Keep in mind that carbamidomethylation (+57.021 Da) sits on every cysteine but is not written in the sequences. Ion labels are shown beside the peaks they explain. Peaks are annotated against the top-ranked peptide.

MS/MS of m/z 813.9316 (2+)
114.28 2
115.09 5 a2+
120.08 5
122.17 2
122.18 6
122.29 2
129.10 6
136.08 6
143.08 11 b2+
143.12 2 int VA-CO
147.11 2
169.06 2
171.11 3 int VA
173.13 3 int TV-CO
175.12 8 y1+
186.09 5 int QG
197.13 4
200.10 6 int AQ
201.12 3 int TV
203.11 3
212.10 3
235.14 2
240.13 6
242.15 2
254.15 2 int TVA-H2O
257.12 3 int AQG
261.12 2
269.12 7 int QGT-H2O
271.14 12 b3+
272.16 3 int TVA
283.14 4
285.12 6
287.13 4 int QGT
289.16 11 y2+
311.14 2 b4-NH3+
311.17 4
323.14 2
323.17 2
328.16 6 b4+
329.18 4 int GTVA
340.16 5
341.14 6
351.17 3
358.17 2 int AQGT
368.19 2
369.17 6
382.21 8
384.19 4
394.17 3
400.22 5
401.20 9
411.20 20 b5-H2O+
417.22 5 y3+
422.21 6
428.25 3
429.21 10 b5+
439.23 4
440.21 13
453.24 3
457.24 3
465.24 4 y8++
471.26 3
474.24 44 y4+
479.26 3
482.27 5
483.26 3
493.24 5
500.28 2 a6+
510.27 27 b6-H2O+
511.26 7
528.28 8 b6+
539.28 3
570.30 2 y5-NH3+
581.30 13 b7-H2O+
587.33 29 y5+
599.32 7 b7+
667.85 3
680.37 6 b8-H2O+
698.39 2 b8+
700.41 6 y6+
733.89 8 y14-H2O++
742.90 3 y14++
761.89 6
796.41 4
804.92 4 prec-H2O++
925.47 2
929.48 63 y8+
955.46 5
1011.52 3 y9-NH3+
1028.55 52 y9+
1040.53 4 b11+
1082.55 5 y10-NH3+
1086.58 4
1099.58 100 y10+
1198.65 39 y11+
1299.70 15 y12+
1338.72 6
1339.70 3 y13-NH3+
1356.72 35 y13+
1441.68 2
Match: AAQGTVAVDNILGQNR, 0.99
Molecular formula: C67H115N23O24 | Precursor error: +0.1 ppm | Backbone bonds with an ion: 13 of 15

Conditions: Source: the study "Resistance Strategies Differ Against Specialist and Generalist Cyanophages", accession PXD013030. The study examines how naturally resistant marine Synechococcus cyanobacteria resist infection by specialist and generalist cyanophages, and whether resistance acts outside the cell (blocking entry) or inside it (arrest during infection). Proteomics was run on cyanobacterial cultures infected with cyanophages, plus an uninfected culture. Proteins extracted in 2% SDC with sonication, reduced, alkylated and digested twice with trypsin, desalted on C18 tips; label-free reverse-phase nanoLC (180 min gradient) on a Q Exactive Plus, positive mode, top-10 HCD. Experimental condition: organism: Synechococcus; treatment: cyanophage infection. The peptides come from proteins digested with trypsin. Ion dissociation was performed by HCD.